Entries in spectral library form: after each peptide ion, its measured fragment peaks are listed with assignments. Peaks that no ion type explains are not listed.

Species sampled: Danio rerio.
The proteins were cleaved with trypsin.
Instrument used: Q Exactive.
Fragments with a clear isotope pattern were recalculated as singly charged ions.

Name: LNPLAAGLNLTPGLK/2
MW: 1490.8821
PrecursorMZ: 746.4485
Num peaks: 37
129.102 5 y1-H2O
130.086 3 y1-NH3
147.113 9 y1
155.082 5 int(PG)
157.134 2 int(LA-CO)
183.149 50 int(PL-CO)
185.129 3 int(LA)
200.139 7 a2
211.108 6 b2-NH3
211.144 40 int(PL)
212.103 2 int(NP)
228.134 35 b2
260.197 3 y2
268.165 7 int(PGL)
282.181 38 int(PLA)
308.160 3 b3-NH3
317.219 4 y3
325.187 16 b3
353.218 12 int(PLAA)
396.221 3 int(NPLA)
410.278 4 a4
414.271 100 y4
421.244 8 b4-NH3
438.269 5 b4
492.282 7 b5-NH3
509.309 4 b5
515.319 14 y5
620.337 4 b7-NH3
628.401 7 y6
637.365 3 b7
742.446 16 y7
750.444 2 b8
855.523 5 y8
912.550 53 y9
983.588 57 y10
1054.623 81 y11
1264.762 79 y13
How sure: 99%

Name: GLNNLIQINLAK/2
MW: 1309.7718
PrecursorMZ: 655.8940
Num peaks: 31
101.072 9 immonium Q
129.102 26 y1-H2O
130.086 14 y1-NH3
143.118 67 a2
147.113 33 y1
171.113 30 b2
200.139 11 y2-H2O
201.124 8 y2-NH3
218.150 26 y2
228.134 18 int(LN)
229.093 31 int(NN)
242.150 16 int(IQ)
285.156 9 b3
331.235 12 y3
341.219 9 int(NLI)
342.176 15 int(LNN)
356.192 6 int(QIN)
382.170 21 b4-NH3
399.196 13 b4
428.251 6 y4-NH3
445.277 27 y4
469.279 13 int(NLIQ)
484.289 5 a5
495.255 13 b5-NH3
512.281 13 b5
558.361 25 y5
686.418 47 y6
799.503 100 y7
912.584 17 y8
1026.625 17 y9
1140.669 5 y10
How sure: 99%

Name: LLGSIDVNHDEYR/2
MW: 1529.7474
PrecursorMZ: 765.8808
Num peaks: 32
110.072 8 immonium H
136.076 15 immonium Y
173.128 3 int(SI-CO)
175.119 13 y1
199.180 52 a2
201.123 3 int(SI)
227.176 20 b2
229.118 4 int(ID)
240.134 8 int(LGS-H2O)
258.144 7 int(LGS)
284.196 7 b3
338.182 24 y2
343.235 3 a4
353.217 11 b4-H2O
371.228 8 b4
373.171 6 int(GSID)
467.224 12 y3
582.251 9 y4
624.287 7 y10 2+
719.313 10 y5
757.365 4 precursor-NH3 2+
833.352 30 y6
932.419 28 y7
1030.424 6 y8-NH3
1047.446 49 y8
1160.529 16 y9
1247.568 5 y10
1286.562 6 y11-H2O
1304.584 100 y11
1400.651 5 y12-NH3
1417.670 23 y12
1530.747 48 precursor
How sure: 99%

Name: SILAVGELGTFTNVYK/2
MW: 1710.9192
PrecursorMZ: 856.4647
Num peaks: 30
120.081 73 immonium F
129.102 33 y1-H2O
130.086 16 y1-NH3
136.076 79 immonium Y
147.113 29 y1
157.133 9 int(LA-CO)
159.077 9 int(GT)
171.112 14 int(AV)
173.129 52 a2
183.113 13 b2-H2O
185.128 29 int(LA)
201.123 76 b2
221.128 9 int(TF-CO)
228.135 9 int(AVG)
249.122 8 int(TF)
254.150 9 int(LGT-H2O)
272.160 12 int(LGT)
284.197 10 int(LAV)
296.196 14 b3-H2O
300.155 11 int(GEL)
310.175 29 y2
314.207 80 b3
367.234 11 b4-H2O
385.245 56 b4
624.330 17 y5
872.449 12 y7
929.470 67 y8
1042.545 37 y9
1228.618 100 y11
1327.686 17 y12
How sure: 99%